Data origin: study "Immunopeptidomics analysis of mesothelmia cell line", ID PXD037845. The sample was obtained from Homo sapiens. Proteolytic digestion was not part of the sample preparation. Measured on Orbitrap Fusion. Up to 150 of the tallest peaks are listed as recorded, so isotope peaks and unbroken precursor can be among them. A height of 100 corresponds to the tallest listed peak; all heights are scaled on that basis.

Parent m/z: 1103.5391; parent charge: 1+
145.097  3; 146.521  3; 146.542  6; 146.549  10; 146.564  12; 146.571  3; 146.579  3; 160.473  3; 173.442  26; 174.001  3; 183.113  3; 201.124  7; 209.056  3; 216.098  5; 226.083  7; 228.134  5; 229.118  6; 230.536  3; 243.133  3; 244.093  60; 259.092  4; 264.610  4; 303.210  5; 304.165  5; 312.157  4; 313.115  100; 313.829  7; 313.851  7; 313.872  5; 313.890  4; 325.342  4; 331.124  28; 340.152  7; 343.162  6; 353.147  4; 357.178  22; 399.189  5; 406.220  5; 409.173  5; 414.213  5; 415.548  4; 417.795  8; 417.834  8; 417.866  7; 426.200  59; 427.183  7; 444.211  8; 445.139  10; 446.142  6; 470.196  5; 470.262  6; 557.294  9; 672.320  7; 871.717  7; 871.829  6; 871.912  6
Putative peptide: NESILDQVW (almost certain)
Formula: C49H74N12O17
Precursor mass error: +2.1 ppm
Bonds covered: 6 of 8
Protein: Cell growth-regulating nucleolar protein (LYAR, Q9NX58)
Residues: 126-134
Organism: Homo sapiens
Measured neutral mass: 1102.532 Da
Stretches of unproven order: N1-E2, V8-W9
What each peak is: a2 = 216.098, b2 = 244.093, y2 = 304.165, b3 = 331.124, int. DQV = 343.162, int. LDQ = 357.178, y3-H2O = 414.213, b4-H2O = 426.200, b4-NH3 = 427.183, b4 = 444.211, int. ILDQ = 470.262, b5 = 557.294, b6 = 672.320